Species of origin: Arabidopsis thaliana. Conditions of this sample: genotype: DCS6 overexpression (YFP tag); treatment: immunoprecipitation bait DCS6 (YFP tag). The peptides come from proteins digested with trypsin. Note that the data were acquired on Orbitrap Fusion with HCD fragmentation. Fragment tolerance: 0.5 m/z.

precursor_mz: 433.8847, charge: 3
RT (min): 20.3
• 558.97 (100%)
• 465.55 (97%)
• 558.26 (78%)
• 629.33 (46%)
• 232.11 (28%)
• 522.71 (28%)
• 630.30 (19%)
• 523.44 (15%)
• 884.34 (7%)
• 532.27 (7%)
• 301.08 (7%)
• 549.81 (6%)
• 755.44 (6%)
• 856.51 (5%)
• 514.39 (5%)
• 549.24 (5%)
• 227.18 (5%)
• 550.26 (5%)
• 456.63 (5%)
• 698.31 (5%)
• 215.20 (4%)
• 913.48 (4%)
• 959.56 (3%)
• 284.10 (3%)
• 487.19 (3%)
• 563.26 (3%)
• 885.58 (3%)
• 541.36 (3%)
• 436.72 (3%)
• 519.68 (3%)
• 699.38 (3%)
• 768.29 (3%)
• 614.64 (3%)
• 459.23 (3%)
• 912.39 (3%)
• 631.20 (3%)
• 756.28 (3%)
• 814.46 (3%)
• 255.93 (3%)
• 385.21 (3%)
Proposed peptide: AIADGSRPGNEGR 0.99
PTMs: none
Matched intensity: 57%
Bond coverage: 8 of 12
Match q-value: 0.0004
Measured neutral mass: 1298.632 Da
Residues the ladder does not order: A1-I2, S6-R7, G9-E11
What each peak is: 232.11: y(2); 436.72: y(8)++; 465.55: y(9)++; 522.71: y(10)++; 532.27: y(5); 558.26: y(11)++; 563.26: b(12)++; 629.33: y(6); 630.30: y(6) iso1